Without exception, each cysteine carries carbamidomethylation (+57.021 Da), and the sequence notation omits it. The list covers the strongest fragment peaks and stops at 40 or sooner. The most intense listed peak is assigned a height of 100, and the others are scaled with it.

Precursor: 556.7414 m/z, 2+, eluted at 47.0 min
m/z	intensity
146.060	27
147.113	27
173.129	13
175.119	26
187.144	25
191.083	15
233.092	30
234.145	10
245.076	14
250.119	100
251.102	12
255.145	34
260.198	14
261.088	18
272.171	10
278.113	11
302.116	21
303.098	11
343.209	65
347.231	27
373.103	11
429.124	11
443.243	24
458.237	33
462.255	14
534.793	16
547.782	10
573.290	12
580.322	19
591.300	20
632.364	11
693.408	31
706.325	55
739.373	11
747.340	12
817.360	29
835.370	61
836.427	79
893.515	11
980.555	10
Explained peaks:
  147.113 y(1)
  250.119 a(2)
  260.198 y(2)
  261.088 b(2)-NH3
  278.113 b(2)
  347.231 y(3)
  462.255 y(4)
  573.290 y(5)-H2O
  591.300 y(5)
  706.325 y(6)
  817.360 y(7)-H2O
  835.370 y(7)
Possible identities:
1. NYEDEDSLK: firm
Explained intensity: 39% | Source protein: DNA topoisomerase 2-alpha (TOP2A, P11388) | Position in protein: 521-529 | Observed mass: 1111.468 Da

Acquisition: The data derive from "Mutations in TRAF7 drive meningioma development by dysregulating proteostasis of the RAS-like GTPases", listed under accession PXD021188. Taxon: Homo sapiens. Recorded for this sample: material: primary meningeal cells; extract: tryptic digest, total proteome. Proteins were proteolysed with trypsin. Run on Q Exactive HF.